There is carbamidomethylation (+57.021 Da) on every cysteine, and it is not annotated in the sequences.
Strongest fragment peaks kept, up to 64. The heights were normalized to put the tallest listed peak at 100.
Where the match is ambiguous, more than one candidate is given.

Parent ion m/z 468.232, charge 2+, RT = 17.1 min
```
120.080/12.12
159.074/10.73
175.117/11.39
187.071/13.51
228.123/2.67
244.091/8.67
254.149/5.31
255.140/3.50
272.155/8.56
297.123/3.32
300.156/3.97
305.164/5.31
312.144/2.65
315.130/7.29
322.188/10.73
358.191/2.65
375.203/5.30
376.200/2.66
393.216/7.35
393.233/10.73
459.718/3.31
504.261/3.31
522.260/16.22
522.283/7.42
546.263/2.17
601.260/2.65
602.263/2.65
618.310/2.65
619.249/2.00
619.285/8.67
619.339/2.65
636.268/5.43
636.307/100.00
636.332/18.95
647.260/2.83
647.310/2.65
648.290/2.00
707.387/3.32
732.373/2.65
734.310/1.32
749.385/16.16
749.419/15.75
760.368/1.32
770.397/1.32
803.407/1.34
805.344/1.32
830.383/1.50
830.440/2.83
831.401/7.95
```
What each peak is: 120.080 = immonium F; 159.074 = a_2+; 175.117 = y_1+; 187.071 = b_2+; 244.091 = int. NE; 300.156 = b_3+; 305.164 = y_2-NH3+; 315.130 = int. NEA; 322.188 = y_2+; 375.203 = y_6++; 376.200 = y_3-NH3+; 459.718 = parent-NH3++; 504.261 = y_4-H2O+; 522.260 = y_4+; 618.310 = y_5-H2O+; 619.285 = y_5-NH3+; 636.307 = y_5+; 732.373 = y_6-NH3+; 749.385 = y_6+; 803.407 = y_7-NH3+
Best hit: DAINEAFR
Conf.: near certain, 99%
Modifications: none | Chemical formula: C40H62N12O14 | Calculated monoisotopic mass: 934.4508 Da | Bond coverage: 5 of 7 | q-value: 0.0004 | Neutral mass: 934.449 Da

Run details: The study checks expression of a recombinant fusion protein (MPB70 C-terminal region with the SARS-CoV-2 spike receptor-binding domain) in Mycobacterium bovis BCG. Culture filtrate and cell lysate of parental BCG and recombinant BCG 70C-RBD were separated by SDS-PAGE, and bands near 40 and 60 kDa were analysed by LC-MS/MS. Conditions of this sample: organism: Mycobacterium bovis BCG; medium: Sauton medium; extract: SDS-PAGE gel band, in-gel trypsin digest. The proteins had been digested by trypsin. Recorded on TripleTOF 5600.